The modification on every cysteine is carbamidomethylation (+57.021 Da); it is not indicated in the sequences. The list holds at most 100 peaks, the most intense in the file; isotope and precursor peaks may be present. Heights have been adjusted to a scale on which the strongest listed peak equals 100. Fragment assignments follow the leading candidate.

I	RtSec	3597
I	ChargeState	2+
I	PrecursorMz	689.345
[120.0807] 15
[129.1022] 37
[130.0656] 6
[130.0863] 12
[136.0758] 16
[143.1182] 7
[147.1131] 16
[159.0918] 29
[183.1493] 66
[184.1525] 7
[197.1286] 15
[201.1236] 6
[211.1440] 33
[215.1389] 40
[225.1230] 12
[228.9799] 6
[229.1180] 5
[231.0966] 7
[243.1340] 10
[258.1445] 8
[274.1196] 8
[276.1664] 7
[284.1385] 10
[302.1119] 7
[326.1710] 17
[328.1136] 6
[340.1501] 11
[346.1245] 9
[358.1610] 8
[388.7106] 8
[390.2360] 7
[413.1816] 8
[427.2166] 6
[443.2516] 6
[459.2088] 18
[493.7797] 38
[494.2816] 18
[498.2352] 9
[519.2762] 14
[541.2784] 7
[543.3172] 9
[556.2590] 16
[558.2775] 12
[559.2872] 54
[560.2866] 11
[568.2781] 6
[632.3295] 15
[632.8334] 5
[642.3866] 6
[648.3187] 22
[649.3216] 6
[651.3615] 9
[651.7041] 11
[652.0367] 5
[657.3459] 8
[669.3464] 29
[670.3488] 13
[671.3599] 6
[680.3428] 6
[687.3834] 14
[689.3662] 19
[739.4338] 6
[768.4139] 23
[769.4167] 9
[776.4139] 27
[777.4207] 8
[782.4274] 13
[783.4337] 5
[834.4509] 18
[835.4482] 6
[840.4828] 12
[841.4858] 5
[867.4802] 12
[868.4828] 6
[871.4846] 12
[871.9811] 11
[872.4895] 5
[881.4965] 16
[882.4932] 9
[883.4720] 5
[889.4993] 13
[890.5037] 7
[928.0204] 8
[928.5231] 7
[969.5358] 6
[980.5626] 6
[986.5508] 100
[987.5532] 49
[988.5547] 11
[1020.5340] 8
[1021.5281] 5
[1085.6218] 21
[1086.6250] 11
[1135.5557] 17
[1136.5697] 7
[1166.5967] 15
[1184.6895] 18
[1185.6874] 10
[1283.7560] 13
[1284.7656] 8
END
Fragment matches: {"120.0807": "immonium F", "129.1022": "y1-H2O", "130.0863": "y1-NH3", "147.1131": "y1", "159.0918": "immonium W", "215.1389": "a2", "225.1230": "b2-H2O", "243.1340": "b2", "258.1445": "y2-H2O", "340.1501": "b3-H2O", "358.1610": "b3", "413.1816": "int. PWE", "541.2784": "y4-H2O", "559.2872": "y4", "560.2866": "y4 isotope", "568.2781": "y8(2+)", "680.3428": "prec-H2O(2+)", "687.3834": "y5", "834.4509": "y6", "835.4482": "y6 isotope", "1020.5340": "y7", "1135.5557": "y8"}
ID: ELDWFKPWEK
Match confidence: moderate
Alternatives: EIDWFKPWEK (very low)
Measured neutral mass: 1376.675 Da

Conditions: Experimental condition: organism: Metallosphaera javensis and Candidatus Micrarchaeota ARM-1; material: whole cells; treatment: co-culture with symbiont ARM-1. Proteins were cut into peptides with trypsin. Note that the data were acquired on Orbitrap Exploris 480 with HCD fragmentation.